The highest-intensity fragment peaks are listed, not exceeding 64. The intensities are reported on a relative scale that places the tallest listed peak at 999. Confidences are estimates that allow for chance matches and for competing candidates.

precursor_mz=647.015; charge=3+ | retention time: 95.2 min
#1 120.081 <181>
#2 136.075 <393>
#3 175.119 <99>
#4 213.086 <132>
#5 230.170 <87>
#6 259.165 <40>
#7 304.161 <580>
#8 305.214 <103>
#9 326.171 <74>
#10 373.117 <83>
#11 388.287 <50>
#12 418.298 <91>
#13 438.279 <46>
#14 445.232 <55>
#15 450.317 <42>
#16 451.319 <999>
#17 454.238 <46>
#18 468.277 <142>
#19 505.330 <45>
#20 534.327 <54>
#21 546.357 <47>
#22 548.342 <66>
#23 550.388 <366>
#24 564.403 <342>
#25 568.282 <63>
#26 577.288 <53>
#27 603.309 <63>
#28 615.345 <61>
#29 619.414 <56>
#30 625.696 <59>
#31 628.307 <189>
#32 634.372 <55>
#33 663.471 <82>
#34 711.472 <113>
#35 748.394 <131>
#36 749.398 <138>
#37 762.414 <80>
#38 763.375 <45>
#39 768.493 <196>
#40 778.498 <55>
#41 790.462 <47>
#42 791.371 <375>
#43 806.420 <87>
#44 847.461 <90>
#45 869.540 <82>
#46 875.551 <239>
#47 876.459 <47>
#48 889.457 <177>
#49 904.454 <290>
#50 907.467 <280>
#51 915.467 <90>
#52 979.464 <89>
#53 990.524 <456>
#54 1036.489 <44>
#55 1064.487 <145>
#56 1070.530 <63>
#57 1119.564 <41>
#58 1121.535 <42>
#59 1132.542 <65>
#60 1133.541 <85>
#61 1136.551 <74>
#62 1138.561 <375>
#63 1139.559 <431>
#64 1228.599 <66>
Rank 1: [+304.2071]-YC[+57.0215]YIC[+57.0215]PDIVK[+304.2071]
ID confidence: 99%
Runners-up: -
Mods: a TMTpro tag on the N-terminus, carbamidomethylation on C2, carbamidomethylation on C5 and a TMTpro tag on K10; Bonds covered: 9 of 9; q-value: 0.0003; Neutral mass: 1938.023 Da; Residues the ladder does not order: none
Identified fragments:
- y1, 451.319
- y2, 550.388
- y3, 663.471
- y4, 778.498
- y5, 875.551
- y5²⁺, 438.279
- b1, 468.277
- b2, 628.307
- b3, 791.371
- b4, 904.454
- b5, 1064.487
- a3, 763.375
- a4, 876.459
- a5, 1036.489
- internal PDI, 326.171
- internal C[+57.0215]PD, 373.117
- immonium Y, 136.075
- whole tag, 305.214

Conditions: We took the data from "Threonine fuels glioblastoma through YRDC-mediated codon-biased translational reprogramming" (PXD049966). The sample originates from Homo sapiens. Protein cleavage by trypsin. Fragment spectra were generated by HCD and measured on Orbitrap Fusion Lumos.